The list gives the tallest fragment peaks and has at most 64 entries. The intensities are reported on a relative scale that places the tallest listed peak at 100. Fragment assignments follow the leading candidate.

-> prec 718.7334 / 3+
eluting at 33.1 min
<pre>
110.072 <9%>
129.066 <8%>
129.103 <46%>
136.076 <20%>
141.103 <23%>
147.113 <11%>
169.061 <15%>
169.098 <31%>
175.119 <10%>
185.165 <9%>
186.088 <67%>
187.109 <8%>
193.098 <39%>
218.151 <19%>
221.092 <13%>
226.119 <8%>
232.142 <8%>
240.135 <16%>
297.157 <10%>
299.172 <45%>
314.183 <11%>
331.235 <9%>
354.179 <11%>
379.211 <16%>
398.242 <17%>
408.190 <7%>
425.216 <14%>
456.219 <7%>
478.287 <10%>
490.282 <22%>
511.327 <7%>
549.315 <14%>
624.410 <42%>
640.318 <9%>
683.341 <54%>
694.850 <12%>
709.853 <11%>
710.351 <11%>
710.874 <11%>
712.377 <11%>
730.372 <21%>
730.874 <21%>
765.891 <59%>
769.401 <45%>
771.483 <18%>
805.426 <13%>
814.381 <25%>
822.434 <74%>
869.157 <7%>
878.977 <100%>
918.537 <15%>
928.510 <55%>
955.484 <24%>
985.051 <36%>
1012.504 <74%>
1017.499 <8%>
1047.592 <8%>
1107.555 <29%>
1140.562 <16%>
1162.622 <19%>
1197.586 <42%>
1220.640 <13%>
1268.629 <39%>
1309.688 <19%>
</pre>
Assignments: 169.06 b2-NH3, 175.12 y1, 186.09 b2, 299.17 b3, 398.24 b4, 456.22 internal RPDS, 490.28 y4, 511.33 b5, 624.41 b6, 694.85 y12++, 730.37 y13++, 730.87 y13++ isotope, 765.89 y14++, 805.43 y7, 822.43 y15++, 878.98 y16++, 928.51 y17++, 985.05 y18++, 1017.50 y9
Suggested sequence: GQLVILAATNRPDSIDMALR, probability 99%
Mods: none
Chemical formula: C92H160N28O29S
Intensity explained: 42%
Cleavages seen: 11 of 19
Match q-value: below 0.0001
Protein's organism: Methanococcus maripaludis
Neutral mass: 2153.178 Da
Residues the ladder does not order: G1-Q2, T9-R11, P12-D13, S14-D16, M17-L19
Probably co-isolated: APAGQGWGYAVFGR [z=2] - 169.10 b2, 232.14 y2, 240.14 b3, 297.16 b4, 379.21 y3, 425.22 b5, 549.32 y5, 712.38 y6, 769.40 y7, 955.48 y8, 1012.50 y9, 1140.56 y10, 1197.59 y11, 1268.63 y12

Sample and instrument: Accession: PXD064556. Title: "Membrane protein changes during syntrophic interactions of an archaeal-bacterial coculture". Species in the dataset: Nitratidesulfovibrio vulgaris str. Hildenborough and Methanococcus maripaludis S2. The digesting enzyme was trypsin. Fragmentation by HCD; spectra measured on Orbitrap Exploris 480.